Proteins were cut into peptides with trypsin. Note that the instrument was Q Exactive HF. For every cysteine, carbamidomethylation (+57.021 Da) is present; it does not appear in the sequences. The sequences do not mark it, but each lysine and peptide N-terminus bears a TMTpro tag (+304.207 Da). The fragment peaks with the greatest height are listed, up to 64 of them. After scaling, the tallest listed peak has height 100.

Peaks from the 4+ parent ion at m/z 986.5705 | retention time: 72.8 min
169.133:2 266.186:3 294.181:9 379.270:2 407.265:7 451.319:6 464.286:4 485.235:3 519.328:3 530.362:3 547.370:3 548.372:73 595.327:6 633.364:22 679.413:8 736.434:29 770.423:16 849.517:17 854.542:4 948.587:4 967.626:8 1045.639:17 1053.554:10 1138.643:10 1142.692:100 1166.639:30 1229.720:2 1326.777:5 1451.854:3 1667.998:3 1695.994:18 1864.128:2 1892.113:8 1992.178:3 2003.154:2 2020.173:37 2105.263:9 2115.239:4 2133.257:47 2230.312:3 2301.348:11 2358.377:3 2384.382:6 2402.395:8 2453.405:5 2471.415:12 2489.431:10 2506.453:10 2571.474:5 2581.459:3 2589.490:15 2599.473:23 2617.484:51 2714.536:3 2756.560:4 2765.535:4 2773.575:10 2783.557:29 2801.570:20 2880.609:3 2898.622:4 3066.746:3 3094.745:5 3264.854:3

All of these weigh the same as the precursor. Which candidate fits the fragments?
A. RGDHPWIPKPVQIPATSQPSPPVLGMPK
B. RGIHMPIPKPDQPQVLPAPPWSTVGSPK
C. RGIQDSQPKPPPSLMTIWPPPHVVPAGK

Option A. Matched b and y ions stand at 28 for A, 2 for B and 1 for C.

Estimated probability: 99%
Peaks accounted for: internal PPV at 294.181; internal PPVL at 407.265; y(1) at 451.319; internal PPVLG at 464.286; internal PATSQ at 485.235; y(2)-H2O at 530.362; y(2) at 548.372; internal PPVLGM at 595.327; b(3) at 633.364; y(3) at 679.413; y(4) at 736.434; b(4) at 770.423; y(5) at 849.517; internal PKPVQ at 854.542; y(6) at 948.587; internal PKPVQI at 967.626; y(7) at 1045.639; b(6) at 1053.554; a(7) at 1138.643; y(8) at 1142.692; b(7) at 1166.639; y(9) at 1229.720; y(10) at 1326.777; a(9) at 1667.998; b(9) at 1695.994; a(11) at 1864.128; b(11) at 1892.113; a(12) at 1992.178; b(12)-NH3 at 2003.154; b(12) at 2020.173; a(13) at 2105.263; b(13)-H2O at 2115.239; b(13) at 2133.257; b(14) at 2230.312; b(15) at 2301.348; b(16)-H2O at 2384.382; b(16) at 2402.395; b(17)-H2O at 2471.415; b(17) at 2489.431; a(18) at 2589.490; b(18)-H2O at 2599.473; b(18) at 2617.484; b(19) at 2714.536; a(20) at 2773.575; b(20)-H2O at 2783.557; b(20) at 2801.570; b(21)-H2O at 2880.609; b(21) at 2898.622; a(23) at 3066.746; b(23) at 3094.745; b(25) at 3264.854